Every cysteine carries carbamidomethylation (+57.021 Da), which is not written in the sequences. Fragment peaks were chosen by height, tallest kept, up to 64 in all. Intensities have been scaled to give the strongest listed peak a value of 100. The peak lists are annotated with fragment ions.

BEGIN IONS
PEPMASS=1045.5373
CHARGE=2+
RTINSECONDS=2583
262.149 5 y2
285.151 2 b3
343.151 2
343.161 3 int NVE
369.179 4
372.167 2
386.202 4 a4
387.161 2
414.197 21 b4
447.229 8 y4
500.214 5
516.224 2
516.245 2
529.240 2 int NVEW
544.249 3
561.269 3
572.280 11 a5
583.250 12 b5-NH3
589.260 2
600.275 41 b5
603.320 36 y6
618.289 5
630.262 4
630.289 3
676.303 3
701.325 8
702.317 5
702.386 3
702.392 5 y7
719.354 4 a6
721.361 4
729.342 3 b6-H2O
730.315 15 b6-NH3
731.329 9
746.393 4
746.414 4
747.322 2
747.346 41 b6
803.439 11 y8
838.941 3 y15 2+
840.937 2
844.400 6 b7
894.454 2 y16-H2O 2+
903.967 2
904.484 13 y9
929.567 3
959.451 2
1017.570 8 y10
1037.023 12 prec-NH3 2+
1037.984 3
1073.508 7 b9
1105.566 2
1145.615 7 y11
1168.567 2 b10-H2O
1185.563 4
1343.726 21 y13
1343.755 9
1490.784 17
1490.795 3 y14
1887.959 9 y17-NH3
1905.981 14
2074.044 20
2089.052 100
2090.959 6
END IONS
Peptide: ANVEWFPTQLTTVGVNASR (99%)
Calculated mass: 2089.0593 Da
Error: +0.4 ppm
Intensity explained: 55%
Cleavages seen: 13 of 18
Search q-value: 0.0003
Protein match: Beta-barrel porin type 2 (CCNA_00162, A0A0H3C3X1)
Neutral mass: 2089.060 Da
Specificity: one end was not made by the enzyme

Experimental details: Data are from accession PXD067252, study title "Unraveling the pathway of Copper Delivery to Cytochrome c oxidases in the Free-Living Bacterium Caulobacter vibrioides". Sampled organism(s): Caulobacter vibrioides NA1000. Recorded for this sample: strain: NA1000; material: whole cells. Digestion protease: trypsin. Recorded on timsTOF Pro.